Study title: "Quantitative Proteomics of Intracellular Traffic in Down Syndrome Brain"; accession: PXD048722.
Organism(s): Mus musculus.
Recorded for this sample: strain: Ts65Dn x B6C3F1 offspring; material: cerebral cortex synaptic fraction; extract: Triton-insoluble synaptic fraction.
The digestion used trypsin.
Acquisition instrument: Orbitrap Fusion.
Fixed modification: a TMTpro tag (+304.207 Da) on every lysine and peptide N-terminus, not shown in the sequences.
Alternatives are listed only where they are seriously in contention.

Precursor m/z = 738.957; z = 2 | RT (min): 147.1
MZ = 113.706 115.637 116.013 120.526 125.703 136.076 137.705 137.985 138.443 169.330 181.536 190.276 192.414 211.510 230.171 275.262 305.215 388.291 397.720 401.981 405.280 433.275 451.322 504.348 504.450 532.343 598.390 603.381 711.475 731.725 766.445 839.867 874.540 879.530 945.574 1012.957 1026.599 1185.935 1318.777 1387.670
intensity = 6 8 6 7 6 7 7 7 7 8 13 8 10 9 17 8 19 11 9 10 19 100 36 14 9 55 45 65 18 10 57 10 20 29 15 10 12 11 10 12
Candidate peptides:
1) QVAYIFK (prob. 99%)
Modifications: only the fixed ones
Molecular formula: C59[13C]14H115N11[15N]4O16
Bond coverage: 6 of 6
Protein: Adenylyl cyclase-associated protein 2 (Cap2, Q9CYT6)
Position in protein: 351-357
Neutral mass: 1475.899 Da
Interpreted peaks: 451.322 is y1 | 598.390 is y2 | 711.475 is y3 | 874.540 is y4 | 945.574 is y5 | 433.275 is b1 | 532.343 is b2 | 603.381 is b3 | 766.445 is b4 | 879.530 is b5 | 1026.599 is b6 | 405.280 is a1 | 504.348 is a2 | 136.076 is immonium Y | 305.215 is cleaved tag